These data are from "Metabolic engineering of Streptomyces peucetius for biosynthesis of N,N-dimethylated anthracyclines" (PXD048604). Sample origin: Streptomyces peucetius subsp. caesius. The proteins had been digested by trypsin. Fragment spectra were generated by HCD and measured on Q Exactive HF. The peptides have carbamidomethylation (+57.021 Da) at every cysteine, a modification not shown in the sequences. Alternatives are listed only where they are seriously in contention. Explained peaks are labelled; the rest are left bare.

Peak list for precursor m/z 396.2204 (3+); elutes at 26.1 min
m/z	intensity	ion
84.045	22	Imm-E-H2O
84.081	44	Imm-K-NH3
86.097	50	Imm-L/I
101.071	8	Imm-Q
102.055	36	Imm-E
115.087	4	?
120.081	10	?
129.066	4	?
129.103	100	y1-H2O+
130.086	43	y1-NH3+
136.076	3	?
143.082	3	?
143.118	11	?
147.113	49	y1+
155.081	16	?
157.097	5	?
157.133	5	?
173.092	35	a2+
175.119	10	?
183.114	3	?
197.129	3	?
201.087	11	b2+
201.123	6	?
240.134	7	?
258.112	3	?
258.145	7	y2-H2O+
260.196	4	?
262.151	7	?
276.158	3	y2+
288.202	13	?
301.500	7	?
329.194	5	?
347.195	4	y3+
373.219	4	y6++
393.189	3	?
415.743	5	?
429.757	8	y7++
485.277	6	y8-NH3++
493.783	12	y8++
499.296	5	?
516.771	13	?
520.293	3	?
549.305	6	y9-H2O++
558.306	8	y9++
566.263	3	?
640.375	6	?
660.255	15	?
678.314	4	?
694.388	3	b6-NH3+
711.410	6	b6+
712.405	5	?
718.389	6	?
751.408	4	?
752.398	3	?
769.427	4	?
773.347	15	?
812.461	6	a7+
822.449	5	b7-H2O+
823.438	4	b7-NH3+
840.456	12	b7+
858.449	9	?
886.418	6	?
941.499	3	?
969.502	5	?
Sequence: AEQLRLEAEK
Assignment confidence: near certain
Chemical formula: C50H87N15O18
Share of listed intensity explained: 66%
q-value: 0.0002
Taxon: Streptomyces peucetius
Precursor neutral mass: 1185.639 Da
Order not fixed by the main ion series: R5-L6